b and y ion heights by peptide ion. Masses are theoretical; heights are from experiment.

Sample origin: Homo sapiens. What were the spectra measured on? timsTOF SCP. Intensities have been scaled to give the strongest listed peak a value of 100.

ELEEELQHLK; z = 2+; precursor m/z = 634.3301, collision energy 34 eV
243.134 51 b2
372.177 67 b3
397.256 71 y3
501.219 89 b4
525.314 64 y4
630.262 88 b5
638.398 99 y5
743.346 37 b6
767.441 78 y6
871.404 50 b7
896.484 91 y7
1008.463 78 b8
1025.526 100 y8

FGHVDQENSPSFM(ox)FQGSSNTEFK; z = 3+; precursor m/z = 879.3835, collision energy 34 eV
294.181 64 y2
407.180 50 b7++
423.224 36 y3
499.233 85 y9++
524.271 37 y4
599.760 70 b11++
638.314 77 y5
646.285 74 y11++
673.294 60 b12++
719.819 100 y12++
725.346 58 y6
746.812 73 b13++
811.861 61 y14++
812.378 66 y7
813.353 40 b7
820.346 27 b14++
855.377 50 y15++
869.400 37 y8
884.375 83 b15++
912.399 56 y16++
912.886 73 b16++
927.396 16 b8
956.402 56 b17++
997.458 81 y9
1014.428 72 b9
1040.949 6 y18++
1056.939 50 b19++
1144.527 40 y10

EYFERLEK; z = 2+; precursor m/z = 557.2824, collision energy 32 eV
293.113 74 b2
545.341 73 y4
674.383 100 y5
725.325 49 b5
821.452 98 y6
838.409 47 b6
967.452 64 b7
984.515 50 y7